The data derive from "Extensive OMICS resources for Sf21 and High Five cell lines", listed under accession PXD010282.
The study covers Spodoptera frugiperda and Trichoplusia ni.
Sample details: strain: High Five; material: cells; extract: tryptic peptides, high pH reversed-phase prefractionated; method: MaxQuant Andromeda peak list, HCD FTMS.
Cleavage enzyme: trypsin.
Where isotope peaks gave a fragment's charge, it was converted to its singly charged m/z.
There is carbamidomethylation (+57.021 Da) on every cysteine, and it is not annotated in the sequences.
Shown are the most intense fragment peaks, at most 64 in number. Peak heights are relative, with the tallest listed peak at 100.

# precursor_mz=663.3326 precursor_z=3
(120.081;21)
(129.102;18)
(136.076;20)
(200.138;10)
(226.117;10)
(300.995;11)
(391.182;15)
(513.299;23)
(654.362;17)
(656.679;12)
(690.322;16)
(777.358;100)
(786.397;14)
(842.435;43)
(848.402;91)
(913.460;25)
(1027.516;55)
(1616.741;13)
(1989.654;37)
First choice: IPCAVLMGANIASEVADEK (prob. 0.90)
Monoisotopic mass: 1986.9754 Da | Intensity explained: 69% | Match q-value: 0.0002 | Protein's organism: Trichoplusia ni | Neutral mass: 1986.976 Da
Assigned peaks: y3 (391.182); y6 (690.322); y7 (777.358); y8 (848.402); b6 (654.362); b8 (842.435); b9 (913.460); b10 (1027.516); y1-H2O (129.102)